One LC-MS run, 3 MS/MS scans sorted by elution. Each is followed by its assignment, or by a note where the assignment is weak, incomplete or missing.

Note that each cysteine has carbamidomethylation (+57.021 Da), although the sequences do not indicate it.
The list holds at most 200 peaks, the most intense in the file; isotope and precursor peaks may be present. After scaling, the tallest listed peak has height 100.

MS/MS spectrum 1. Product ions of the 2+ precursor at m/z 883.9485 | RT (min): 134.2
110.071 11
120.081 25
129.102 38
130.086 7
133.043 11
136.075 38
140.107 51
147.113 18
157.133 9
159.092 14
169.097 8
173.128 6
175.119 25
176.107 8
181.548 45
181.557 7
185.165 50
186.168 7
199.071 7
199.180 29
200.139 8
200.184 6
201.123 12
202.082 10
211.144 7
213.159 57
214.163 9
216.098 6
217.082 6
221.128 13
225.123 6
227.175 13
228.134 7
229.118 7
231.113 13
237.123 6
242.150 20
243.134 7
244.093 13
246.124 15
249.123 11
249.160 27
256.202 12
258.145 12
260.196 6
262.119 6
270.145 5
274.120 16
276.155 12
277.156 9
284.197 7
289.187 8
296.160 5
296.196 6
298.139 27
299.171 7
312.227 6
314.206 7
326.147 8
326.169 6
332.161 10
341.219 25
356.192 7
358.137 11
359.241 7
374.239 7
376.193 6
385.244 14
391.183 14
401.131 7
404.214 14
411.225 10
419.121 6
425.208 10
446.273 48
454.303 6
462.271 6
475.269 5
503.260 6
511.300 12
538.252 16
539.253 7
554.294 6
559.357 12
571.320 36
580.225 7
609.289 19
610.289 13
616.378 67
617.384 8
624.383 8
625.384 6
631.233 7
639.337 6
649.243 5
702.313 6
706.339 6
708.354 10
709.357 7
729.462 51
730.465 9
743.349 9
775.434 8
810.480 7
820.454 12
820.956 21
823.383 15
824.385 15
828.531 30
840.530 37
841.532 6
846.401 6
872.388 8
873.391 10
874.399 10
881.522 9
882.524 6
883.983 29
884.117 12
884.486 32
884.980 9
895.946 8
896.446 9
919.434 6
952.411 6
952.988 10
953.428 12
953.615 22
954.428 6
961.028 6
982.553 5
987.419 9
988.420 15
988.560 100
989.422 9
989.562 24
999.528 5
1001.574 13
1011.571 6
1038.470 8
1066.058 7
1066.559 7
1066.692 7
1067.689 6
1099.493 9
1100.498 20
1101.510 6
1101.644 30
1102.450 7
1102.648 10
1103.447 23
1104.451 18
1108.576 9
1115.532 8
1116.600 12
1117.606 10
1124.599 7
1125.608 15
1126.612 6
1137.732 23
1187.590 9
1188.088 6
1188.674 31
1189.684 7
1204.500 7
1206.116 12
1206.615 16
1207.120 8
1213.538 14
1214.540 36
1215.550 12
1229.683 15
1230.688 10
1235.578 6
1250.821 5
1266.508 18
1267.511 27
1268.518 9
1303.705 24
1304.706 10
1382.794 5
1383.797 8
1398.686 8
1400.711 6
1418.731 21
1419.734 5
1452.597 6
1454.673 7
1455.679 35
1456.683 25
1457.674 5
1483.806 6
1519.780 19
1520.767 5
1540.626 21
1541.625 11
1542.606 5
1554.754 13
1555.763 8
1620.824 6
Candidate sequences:
* VLVGK[Propionyl]N[Deamidated]FEDVAFDEK, probability 40%
Assignments: y1 147.113, y2 276.155, y3 391.183, y4 538.252, y5 609.289, y6 708.354, y7 823.383, y9 1099.493, y12 1455.679, b2 213.159, b3 312.227, y1-H2O 129.102, y1-NH3 130.086, y2-H2O 258.145, a2 185.165, immonium F 120.081, a2 isotope 186.168, b2 isotope 214.163, y4 isotope 539.253, y5 isotope 610.289, y6 isotope 709.357, y7 isotope 824.385, y12 isotope 1456.683, y12 2nd isotope 1457.674

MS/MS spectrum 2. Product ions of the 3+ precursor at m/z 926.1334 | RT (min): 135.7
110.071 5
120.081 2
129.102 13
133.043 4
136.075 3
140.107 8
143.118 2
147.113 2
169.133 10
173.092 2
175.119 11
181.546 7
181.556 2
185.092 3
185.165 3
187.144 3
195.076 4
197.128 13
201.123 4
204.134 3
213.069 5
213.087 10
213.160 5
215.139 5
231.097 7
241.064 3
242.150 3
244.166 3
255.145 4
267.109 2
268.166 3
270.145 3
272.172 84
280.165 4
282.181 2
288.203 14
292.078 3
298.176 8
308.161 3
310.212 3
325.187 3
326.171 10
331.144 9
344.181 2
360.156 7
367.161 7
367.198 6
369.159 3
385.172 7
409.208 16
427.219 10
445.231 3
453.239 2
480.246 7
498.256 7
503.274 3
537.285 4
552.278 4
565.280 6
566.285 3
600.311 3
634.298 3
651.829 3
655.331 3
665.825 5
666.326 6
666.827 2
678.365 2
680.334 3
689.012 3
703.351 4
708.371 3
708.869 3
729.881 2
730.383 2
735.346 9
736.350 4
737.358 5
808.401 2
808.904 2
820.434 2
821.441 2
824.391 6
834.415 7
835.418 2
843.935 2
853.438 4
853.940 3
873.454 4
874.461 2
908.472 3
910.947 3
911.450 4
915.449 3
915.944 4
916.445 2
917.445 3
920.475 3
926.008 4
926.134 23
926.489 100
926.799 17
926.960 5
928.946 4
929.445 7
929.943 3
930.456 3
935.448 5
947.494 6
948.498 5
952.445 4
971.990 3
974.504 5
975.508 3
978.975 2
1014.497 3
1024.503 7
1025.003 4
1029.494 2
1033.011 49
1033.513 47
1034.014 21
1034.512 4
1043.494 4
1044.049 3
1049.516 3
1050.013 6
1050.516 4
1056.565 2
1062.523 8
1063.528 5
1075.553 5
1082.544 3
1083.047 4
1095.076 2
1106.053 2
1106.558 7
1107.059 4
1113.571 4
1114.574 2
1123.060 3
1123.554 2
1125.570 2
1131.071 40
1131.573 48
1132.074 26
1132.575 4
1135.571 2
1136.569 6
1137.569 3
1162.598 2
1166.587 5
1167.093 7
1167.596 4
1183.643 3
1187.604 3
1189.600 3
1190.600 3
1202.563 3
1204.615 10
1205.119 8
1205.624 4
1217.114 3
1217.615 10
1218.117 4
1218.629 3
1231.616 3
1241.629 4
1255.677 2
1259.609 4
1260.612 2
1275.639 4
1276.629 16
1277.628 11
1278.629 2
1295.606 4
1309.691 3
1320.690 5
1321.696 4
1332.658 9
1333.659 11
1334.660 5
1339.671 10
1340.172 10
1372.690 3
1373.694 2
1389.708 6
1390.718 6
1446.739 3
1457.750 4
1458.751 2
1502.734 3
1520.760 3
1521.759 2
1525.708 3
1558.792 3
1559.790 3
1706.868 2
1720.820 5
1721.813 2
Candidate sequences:
* ETITAPVPFDFTHK[Propionyl]K[Propionyl]QSGGAGQYGK, probability 90%
Assignments: y1 147.113, y2 204.134, y3 367.198, y5 552.278, y7 680.334, y8 737.358, y9 824.391, y10 952.445, y11 1136.569, y12 1320.690, y13 1457.750, y14 1558.792, y15++ 853.438, y16++ 910.947, y18++ 1033.011, y19++ 1082.544, y20++ 1131.071, y21++ 1166.587, y22++ 1217.114, b2 231.097, b3 344.181, b4 445.231, y1-H2O 129.102, y18-NH3++ 1024.503, b2-H2O 213.087, b3-H2O 326.171, b4-H2O 427.219, b5-H2O 498.256, precursor+++ 926.134, int APV 268.166, int TAP 270.145, int PFD 360.156, immonium H 110.071, immonium F 120.081, immonium Y 136.075, y15++ isotope 853.940, y16++ isotope 911.450, y18-NH3++ isotope 1025.003, y18++ isotope 1033.513, y18++ 2nd isotope 1034.014, y18++ 3rd isotope 1034.512, y19++ isotope 1083.047, y20++ isotope 1131.573, y20++ 2nd isotope 1132.074, y20++ 3rd isotope 1132.575, y11 isotope 1137.569, y21++ isotope 1167.093, y21++ 2nd isotope 1167.596, y12 isotope 1321.696, y13 isotope 1458.751, y14 isotope 1559.790

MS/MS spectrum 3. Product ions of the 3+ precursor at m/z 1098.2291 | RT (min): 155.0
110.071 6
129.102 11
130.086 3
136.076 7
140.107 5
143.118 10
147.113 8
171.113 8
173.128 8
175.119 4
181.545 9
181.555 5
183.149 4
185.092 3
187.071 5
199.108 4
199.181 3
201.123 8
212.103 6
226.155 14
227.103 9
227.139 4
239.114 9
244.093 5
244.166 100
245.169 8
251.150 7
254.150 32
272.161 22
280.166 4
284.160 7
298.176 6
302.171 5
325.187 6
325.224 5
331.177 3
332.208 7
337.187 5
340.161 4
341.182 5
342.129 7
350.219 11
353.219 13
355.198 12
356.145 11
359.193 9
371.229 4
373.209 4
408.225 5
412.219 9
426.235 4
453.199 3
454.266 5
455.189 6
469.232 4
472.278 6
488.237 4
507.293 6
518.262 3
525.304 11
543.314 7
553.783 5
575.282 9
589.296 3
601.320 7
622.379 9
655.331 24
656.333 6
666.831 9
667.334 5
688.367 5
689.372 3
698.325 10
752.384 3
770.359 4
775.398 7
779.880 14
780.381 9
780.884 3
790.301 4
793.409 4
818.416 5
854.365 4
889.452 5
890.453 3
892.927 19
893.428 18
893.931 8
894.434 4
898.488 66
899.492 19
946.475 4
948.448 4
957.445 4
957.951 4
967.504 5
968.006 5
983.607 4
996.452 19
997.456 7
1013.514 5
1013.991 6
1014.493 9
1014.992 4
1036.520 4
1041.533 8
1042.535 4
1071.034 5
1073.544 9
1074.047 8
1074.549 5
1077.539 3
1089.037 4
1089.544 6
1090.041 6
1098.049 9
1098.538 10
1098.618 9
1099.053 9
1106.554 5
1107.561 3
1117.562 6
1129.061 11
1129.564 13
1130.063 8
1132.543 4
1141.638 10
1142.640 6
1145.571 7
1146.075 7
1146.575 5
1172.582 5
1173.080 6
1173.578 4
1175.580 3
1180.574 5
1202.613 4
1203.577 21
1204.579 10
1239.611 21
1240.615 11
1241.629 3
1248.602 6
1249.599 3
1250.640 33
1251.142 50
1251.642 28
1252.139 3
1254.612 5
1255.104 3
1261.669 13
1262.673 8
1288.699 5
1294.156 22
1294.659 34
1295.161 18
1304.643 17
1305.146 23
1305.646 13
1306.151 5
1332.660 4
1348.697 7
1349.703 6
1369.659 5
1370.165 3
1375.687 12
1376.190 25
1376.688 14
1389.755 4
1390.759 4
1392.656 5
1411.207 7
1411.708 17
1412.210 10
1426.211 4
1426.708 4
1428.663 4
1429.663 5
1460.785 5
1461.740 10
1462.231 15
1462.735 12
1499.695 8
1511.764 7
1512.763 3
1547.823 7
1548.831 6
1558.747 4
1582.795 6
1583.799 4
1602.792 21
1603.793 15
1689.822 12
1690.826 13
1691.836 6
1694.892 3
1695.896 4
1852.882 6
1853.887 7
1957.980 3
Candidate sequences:
* GITVTAYSPLGSPDRPWAK[Propionyl]PEDPSLLEDPK, probability 80%
Assignments: y1 147.113, y2 244.166, y3 359.193, y4 488.237, y5 601.320, y8 898.488, y9 1013.514, y11 1239.611, y15++ 889.452, y16++ 967.504, y18++ 1073.544, y20++ 1145.571, y22++ 1250.640, y23++ 1294.156, y24++ 1375.687, y25++ 1411.207, y26++ 1461.740, y28+++ 1041.533, b2 171.113, b3 272.161, b4 371.229, b5 472.278, b6 543.314, b8 793.409, y1-H2O 129.102, y1-NH3 130.086, y2-H2O 226.155, y2-NH3 227.139, y3-H2O 341.182, b3-H2O 254.150, b4-H2O 353.219, b5-H2O 454.266, b6-H2O 525.304, b7-H2O 688.367, b8-H2O 775.398, a2 143.118, int TV-CO 173.128, int SP 185.092, int PE-CO 199.108, int TV 201.123, int PE 227.103, int SPL-H2O 280.166, int TVT-H2O 284.160, int SPL 298.176, int TVT 302.171, int PED 342.129, int SPLG 355.198, int TVTA 373.209, int PSLLED 655.331, immonium Y 136.076, y2 isotope 245.169, int PSLLED isotope 656.333, b7-H2O isotope 689.372, y8 isotope 899.492, y16++ isotope 968.006, y18++ isotope 1074.047, y18++ 2nd isotope 1074.549, y20++ isotope 1146.075, y20++ 2nd isotope 1146.575, y11 isotope 1240.615, y11 2nd isotope 1241.629, y22++ isotope 1251.142, y22++ 2nd isotope 1251.642, y22++ 3rd isotope 1252.139, y23++ isotope 1294.659, y23++ 2nd isotope 1295.161, y24++ isotope 1376.190, y24++ 2nd isotope 1376.688, y25++ isotope 1411.708, y25++ 2nd isotope 1412.210, y26++ isotope 1462.231, y26++ 2nd isotope 1462.735

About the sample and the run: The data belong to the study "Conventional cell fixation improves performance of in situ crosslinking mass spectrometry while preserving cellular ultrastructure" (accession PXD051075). The study covers Escherichia coli and Homo sapiens. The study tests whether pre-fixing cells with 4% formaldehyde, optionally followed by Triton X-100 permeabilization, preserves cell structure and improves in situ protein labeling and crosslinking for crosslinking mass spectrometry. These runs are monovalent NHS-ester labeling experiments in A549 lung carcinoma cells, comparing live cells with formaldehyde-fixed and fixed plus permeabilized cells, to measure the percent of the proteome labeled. Experimental condition: strain: A549; material: cells; treatment: 4% formaldehyde fixation; dose: 1 mM labeling reagent; time: 30 min labeling; medium: Ham's F-12K with 10% FBS. Peptides were generated by digestion with trypsin. Instrument: Orbitrap Eclipse, HCD.